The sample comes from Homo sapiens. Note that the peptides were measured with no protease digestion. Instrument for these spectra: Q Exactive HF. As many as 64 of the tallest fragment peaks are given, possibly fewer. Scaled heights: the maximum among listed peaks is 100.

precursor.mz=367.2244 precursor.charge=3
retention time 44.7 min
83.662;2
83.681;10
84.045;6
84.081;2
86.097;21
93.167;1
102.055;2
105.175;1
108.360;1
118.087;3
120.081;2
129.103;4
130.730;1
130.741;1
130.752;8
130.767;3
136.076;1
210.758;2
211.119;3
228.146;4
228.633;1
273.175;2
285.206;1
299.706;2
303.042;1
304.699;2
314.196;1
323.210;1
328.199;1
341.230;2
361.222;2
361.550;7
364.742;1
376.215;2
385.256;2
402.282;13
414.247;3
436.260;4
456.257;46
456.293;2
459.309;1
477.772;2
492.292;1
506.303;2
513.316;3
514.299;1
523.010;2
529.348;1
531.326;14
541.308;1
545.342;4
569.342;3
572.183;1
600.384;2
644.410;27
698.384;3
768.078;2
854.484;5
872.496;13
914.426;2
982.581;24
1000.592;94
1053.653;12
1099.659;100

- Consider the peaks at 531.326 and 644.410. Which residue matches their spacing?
  The match is leucine or isoleucine (L/I): gap 113.084, residue mass 113.084.

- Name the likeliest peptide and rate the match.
    ARLDLERKV	confident, 99%

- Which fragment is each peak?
  118.087 = y1 | 402.282 = y3 | 531.326 = y4 | 644.410 = y5 | 228.146 = b2 | 341.230 = b3 | 456.257 = b4 | 228.633 = b4²⁺ | 569.342 = b5 | 698.384 = b6 | 854.484 = b7 | 982.581 = b8 | 385.256 = y3-NH3 | 513.316 = y4-H2O | 514.299 = y4-NH3 | 314.196 = y5-NH3²⁺ | 506.303 = y8-NH3²⁺ | 211.119 = b2-NH3 | 361.222 = precursor-H2O³⁺ | 361.550 = precursor-NH3³⁺ | 1099.659 = precursor | 414.247 = internal ERK | 84.045 = Imm-E-H2O | 84.081 = Imm-K-NH3 | 86.097 = Imm-L/I | 102.055 = Imm-E

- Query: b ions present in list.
  b2, b3, b4, b5, b6, b7 and b8.

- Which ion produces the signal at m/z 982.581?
  m/z 982.581 is identified as b8, representing the first 8 residues (ARLDLERK), charge 1+.

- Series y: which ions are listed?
  y1, y3, y4 and y5.